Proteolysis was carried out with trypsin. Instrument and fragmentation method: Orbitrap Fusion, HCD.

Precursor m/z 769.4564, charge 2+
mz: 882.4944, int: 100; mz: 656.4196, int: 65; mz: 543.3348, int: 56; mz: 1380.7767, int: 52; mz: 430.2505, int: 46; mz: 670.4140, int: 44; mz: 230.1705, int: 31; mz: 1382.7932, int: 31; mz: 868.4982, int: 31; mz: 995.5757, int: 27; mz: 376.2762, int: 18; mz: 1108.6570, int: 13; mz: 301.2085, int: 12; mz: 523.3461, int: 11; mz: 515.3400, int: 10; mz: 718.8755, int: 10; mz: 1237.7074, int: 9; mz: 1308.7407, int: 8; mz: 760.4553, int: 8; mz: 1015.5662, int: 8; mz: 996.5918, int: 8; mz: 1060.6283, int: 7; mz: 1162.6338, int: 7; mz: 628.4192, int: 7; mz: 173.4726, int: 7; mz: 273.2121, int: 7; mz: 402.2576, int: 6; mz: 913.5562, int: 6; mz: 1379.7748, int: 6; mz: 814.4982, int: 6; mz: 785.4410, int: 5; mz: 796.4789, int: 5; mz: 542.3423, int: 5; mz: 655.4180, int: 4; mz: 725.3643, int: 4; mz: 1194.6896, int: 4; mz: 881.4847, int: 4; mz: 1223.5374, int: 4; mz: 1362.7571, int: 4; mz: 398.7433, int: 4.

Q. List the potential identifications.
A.
* [+229.1629]-AEILPDFFK[+229.1629] - confident, 99%

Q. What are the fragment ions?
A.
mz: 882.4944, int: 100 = y(5); mz: 656.4196, int: 65 = b(4); mz: 543.3348, int: 56 = b(3); mz: 1380.7767, int: 52 = ?; mz: 430.2505, int: 46 = b(2); mz: 670.4140, int: 44 = y(3); mz: 230.1705, int: 31 = intact tag; mz: 1382.7932, int: 31 = ?; mz: 868.4982, int: 31 = b(6); mz: 995.5757, int: 27 = y(6); mz: 376.2762, int: 18 = y(1); mz: 1108.6570, int: 13 = y(7); mz: 301.2085, int: 12 = b(1); mz: 523.3461, int: 11 = y(2); mz: 515.3400, int: 10 = a(3); mz: 718.8755, int: 10 = ?; mz: 1237.7074, int: 9 = y(8); mz: 1308.7407, int: 8 = ?; mz: 760.4553, int: 8 = precursor-H2O 2+; mz: 1015.5662, int: 8 = b(7); mz: 996.5918, int: 8 = ?; mz: 1060.6283, int: 7 = ?; mz: 1162.6338, int: 7 = b(8); mz: 628.4192, int: 7 = ?; mz: 173.4726, int: 7 = ?; mz: 273.2121, int: 7 = a(1); mz: 402.2576, int: 6 = a(2); mz: 913.5562, int: 6 = ?; mz: 1379.7748, int: 6 = ?; mz: 814.4982, int: 6 = ?; mz: 785.4410, int: 5 = y(4); mz: 796.4789, int: 5 = ?; mz: 542.3423, int: 5 = ?; mz: 655.4180, int: 4 = ?; mz: 725.3643, int: 4 = ?; mz: 1194.6896, int: 4 = ?; mz: 881.4847, int: 4 = ?; mz: 1223.5374, int: 4 = ?; mz: 1362.7571, int: 4 = ?; mz: 398.7433, int: 4 = ?.

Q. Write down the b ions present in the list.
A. b1, b2, b3, b4, b6, b7 and b8.

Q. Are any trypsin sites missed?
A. None present.